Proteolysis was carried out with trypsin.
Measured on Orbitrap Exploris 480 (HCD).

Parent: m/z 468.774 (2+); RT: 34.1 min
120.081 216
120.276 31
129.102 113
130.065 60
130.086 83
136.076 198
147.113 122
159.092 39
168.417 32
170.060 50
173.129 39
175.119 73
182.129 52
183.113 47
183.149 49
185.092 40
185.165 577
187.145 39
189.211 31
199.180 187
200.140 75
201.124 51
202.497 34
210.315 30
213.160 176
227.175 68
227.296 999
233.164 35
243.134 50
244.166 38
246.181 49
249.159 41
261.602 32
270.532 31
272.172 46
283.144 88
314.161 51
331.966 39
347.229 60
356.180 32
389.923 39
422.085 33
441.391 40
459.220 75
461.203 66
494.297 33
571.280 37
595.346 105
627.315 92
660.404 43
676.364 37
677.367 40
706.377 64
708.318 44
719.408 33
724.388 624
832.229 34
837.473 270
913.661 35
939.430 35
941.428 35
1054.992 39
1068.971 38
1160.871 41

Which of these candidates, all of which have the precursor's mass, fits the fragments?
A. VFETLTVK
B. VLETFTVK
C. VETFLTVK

Answer B: VLETFTVK. Looking at matched b and y ions, we get 4 for A, 8 for B and 4 for C.

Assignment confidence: 0.99
Fragment ions:
| m/z | ion |
|---|---|
| 724.39 | y6 |
| 185.17 | a2 |
| 837.47 | y7 |
| 120.08 | Imm-F |
| 213.16 | b2 |
| 147.11 | y1 |
| 129.10 | y1-H2O |
| 595.35 | y5 |
| 130.09 | y1-NH3 |
| 706.38 | y6-H2O |
| 347.23 | y3 |
| 246.18 | y2 |
| 494.30 | y4 |